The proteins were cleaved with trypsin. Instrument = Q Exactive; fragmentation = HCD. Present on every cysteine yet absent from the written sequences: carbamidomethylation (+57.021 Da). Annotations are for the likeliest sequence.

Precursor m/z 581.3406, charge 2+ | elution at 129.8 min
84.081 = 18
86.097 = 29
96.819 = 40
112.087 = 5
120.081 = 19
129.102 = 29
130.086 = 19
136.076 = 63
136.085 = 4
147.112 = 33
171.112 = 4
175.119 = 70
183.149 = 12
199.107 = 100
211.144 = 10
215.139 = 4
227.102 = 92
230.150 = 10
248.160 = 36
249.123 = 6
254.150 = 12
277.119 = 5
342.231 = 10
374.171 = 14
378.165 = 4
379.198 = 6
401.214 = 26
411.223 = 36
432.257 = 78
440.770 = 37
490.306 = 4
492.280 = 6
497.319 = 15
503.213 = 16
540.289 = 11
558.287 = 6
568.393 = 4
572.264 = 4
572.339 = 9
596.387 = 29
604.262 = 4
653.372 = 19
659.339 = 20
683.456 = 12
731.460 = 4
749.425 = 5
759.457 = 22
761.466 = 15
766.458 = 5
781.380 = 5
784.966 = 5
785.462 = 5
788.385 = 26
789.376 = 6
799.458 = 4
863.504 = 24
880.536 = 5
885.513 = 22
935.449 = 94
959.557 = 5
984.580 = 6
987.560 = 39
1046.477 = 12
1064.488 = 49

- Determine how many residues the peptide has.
  10 residues long.

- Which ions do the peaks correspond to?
  y1 175.119, y3 401.214, y7 880.536, y7 2+ 440.770, y8 2+ 490.306, b4 379.198, b5 492.280, b7 761.466, b9 987.560, y4-NH3 540.289, y5-NH3 653.372, y6-NH3 766.458, y7-NH3 863.504, y7-NH3 2+ 432.257, a3 254.150, precursor-H2O 2+ 572.339, immonium L/I 86.097, immonium R-NH3 112.087

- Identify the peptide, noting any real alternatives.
  [Gln->pyro-Glu]-QAVPLLRPER
Reliability: 99%

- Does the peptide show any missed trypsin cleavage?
  No site was missed.